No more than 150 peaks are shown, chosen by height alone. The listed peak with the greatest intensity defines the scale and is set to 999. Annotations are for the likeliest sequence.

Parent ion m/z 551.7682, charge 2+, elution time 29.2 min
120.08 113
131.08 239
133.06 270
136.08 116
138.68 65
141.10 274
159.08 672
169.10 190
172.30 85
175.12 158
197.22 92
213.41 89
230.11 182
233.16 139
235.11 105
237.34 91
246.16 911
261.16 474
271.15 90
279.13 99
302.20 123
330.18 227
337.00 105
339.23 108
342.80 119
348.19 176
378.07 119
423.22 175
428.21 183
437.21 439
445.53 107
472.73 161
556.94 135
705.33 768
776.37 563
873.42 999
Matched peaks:
a(2): 131.08
internal AP-CO: 141.10
b(2): 159.08
internal AP: 169.10
y(1): 175.12
b(3): 230.11
y(2): 246.16
y(8)-H2O 2+: 428.21
y(8) 2+: 437.21
y(9) 2+: 472.73
y(6): 705.33
y(7): 776.37
y(8): 873.42
Sequences that fit:
1. SAAPATGWDAR, probability 99%
PTMs: none | Chemical formula: C47H71N15O16 | Theoretical neutral mass: 1101.5203 Da | Precursor error: +1.4 ppm | Share of listed intensity explained: 64% | Neutral mass: 1101.522 Da | Order not fixed by the main ion series: S1-A2, T6-D9

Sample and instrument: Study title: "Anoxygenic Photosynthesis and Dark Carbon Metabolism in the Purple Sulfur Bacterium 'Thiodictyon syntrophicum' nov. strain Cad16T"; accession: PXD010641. Organism: Candidatus Thiodictyon syntrophicum str. Cad16. The sample: strain: Cad16T; genome: GCA_002813775.1; material: cells from in situ dialysis bag culture; medium: autotrophic Pfennig's medium II; setting: Lake Cadagno chemocline, in situ. Proteolysis was carried out with trypsin. Mass spectrometer Q Exactive, fragmentation HCD.